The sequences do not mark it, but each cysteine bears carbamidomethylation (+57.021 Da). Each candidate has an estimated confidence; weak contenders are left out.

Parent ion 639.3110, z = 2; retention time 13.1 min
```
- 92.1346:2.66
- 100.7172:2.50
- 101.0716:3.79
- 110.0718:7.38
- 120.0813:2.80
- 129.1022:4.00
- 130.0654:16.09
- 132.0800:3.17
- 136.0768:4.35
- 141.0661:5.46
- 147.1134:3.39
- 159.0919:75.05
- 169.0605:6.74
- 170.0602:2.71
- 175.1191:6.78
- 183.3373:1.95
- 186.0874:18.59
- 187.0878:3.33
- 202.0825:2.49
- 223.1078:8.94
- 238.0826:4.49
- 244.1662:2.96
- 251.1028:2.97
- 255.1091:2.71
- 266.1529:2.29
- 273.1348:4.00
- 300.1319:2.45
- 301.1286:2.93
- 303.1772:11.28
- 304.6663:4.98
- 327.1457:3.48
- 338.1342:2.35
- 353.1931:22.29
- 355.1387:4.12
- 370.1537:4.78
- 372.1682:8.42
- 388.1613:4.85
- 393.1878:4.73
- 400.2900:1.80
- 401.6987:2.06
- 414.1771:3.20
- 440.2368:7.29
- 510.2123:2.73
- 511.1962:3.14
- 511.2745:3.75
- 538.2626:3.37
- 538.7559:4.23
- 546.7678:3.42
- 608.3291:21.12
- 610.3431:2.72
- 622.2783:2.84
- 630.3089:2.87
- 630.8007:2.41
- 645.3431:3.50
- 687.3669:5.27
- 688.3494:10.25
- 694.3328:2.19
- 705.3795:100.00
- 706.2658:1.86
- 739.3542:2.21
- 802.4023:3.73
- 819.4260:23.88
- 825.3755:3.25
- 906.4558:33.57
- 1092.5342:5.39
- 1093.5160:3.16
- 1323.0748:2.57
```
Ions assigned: y1 at 175.1191; y3 at 303.1772; y4 at 440.2368; y5 at 511.2745; y6 at 608.3291; y6(2+) at 304.6663; y7 at 705.3795; y7(2+) at 353.1931; y8 at 819.4260; y9 at 906.4558; y10 at 1092.5342; y10(2+) at 546.7678; b2 at 186.0874; b3 at 372.1682; y7-NH3 at 688.3494; y8-NH3 at 802.4023; y8-NH3(2+) at 401.6987; y10-NH3(2+) at 538.2626; b2-NH3 at 169.0605; b3-NH3 at 355.1387; prec-H2O(2+) at 630.3089; prec-NH3(2+) at 630.8007; internal SN at 202.0825; internal NW-CO at 273.1348; internal NW at 301.1286; internal NWS-H2O at 370.1537; internal NWS at 388.1613; immonium H at 110.0718; immonium W at 159.0919
Assignment: ANWSNPPAHGAR (confidence 99%)
Formula: C55H80N20O16
Calculated mass: 1276.6061 Da
Error: +1.0 ppm
Share of listed intensity explained: 75%
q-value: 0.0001
Precursor neutral mass: 1276.607 Da

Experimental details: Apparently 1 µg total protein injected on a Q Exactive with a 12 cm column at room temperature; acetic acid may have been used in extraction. Enzymatic digestion was performed using trypsin. Which fragmentation method? HCD.